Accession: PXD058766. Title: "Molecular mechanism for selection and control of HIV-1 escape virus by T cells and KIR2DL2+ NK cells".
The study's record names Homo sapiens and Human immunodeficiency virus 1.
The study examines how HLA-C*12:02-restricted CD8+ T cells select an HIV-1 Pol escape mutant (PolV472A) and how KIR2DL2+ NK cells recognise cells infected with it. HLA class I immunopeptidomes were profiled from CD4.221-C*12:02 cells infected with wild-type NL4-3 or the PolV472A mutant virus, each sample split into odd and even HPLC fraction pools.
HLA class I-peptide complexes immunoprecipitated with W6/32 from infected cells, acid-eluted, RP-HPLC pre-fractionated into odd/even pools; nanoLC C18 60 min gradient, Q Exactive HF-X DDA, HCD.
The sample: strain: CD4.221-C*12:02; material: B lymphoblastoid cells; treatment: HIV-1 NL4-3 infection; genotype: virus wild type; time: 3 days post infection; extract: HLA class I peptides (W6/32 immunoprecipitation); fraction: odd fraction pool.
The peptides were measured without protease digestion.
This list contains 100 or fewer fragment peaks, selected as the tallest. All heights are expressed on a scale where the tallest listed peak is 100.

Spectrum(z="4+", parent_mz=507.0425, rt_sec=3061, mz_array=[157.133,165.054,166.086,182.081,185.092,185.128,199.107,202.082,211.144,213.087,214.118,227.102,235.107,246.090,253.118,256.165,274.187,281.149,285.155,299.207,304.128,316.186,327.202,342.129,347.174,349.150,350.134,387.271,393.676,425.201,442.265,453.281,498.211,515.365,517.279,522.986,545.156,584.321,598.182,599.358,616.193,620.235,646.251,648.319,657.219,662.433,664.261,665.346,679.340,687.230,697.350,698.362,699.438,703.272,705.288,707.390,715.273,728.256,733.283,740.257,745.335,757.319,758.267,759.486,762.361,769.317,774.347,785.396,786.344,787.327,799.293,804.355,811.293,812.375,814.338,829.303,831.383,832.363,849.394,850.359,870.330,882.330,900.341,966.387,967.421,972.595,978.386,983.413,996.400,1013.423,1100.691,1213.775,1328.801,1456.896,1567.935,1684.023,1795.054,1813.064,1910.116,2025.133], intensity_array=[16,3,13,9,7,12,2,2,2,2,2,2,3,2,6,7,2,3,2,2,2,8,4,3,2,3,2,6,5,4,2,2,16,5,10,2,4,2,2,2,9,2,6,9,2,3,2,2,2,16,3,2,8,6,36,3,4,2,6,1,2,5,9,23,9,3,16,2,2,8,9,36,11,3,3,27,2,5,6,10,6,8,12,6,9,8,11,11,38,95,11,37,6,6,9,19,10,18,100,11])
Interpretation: DPEVQKDIKNVPFKIVR (99%)
Mods: none; Calculated mass: 2024.1419 Da; Precursor error: -0.5 ppm; Protein's organism: Homo sapiens; Precursor neutral mass: 2024.141 Da; Order taken from the database: V4-Q5, N10-V11, V16-R17
Peaks accounted for:
mz,ion
185.092,a2
213.087,b2
274.187,y2
342.129,b3
387.271,y3
515.365,y4
662.433,y5
679.340,b6-H2O
697.350,b6
759.486,y6
812.375,b7
972.595,y8
1100.691,y9
1213.775,y10
1328.801,y11
1456.896,y12
1567.935,y13-NH3
1684.023,y14
1795.054,y15-H2O
1813.064,y15
1910.116,y16
2025.133,parent
Probably co-isolated: KAM(ox)GIMNSF, charge 2, m/z 507.74; its peaks: y1 166.086, y2 253.118, b3 347.174, b5 517.279, b6 648.319, b7 762.361, b8 849.394